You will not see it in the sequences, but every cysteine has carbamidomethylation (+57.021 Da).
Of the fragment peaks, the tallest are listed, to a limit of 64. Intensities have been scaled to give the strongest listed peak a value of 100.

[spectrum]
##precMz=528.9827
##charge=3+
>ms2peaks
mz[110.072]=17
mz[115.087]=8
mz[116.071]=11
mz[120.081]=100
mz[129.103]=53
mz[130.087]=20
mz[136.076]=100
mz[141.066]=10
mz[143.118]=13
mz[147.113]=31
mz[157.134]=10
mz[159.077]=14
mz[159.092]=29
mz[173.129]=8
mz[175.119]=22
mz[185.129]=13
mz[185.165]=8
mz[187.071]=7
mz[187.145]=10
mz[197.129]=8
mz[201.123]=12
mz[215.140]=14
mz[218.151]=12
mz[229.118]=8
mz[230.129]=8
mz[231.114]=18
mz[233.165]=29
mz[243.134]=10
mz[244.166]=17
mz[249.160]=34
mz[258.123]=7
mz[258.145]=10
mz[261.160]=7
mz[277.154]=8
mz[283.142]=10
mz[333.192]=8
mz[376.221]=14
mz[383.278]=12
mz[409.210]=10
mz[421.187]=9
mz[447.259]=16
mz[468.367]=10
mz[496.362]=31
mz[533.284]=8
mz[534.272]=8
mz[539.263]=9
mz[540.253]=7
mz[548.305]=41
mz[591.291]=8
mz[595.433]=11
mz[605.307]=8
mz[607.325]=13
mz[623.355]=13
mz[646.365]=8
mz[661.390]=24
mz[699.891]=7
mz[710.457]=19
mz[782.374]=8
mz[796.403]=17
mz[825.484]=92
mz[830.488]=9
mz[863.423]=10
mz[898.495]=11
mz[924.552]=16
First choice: RILIVDDVITAGTAK
Confidence: 99%
Calculated mass: 1583.9247 Da | Mass error: +1.0 ppm | Matched intensity: 36% | Bond coverage: 11 of 14 | Protein match: Orotate phosphoribosyltransferase (ura-5, Q7RVF7) | Neutral mass: 1583.926 Da | Order not fixed by the main ion series: R1-L3, G12-T13
Annotation: 129.103 (y(1)-H2O) | 130.087 (y(1)-NH3) | 147.113 (y(1)) | 201.123 (y(2)-NH3) | 218.151 (y(2)) | 376.221 (y(4)) | 383.278 (b(3)) | 447.259 (y(5)) | 468.367 (a(4)) | 496.362 (b(4)) | 548.305 (y(6)) | 595.433 (b(5)) | 661.390 (y(7)) | 710.457 (b(6)) | 825.484 (b(7)) | 924.552 (b(8))

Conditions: Taxon: Neurospora crassa. Experimental condition: strain: FGSC 2489; genotype: wild type; medium: Vogel's salts, pre-grown on 2% sucrose; treatment: D-galacturonic acid + L-rhamnose; dose: 1 mM each; time: 2 minute. Cleaved with trypsin. These spectra were measured on Q Exactive.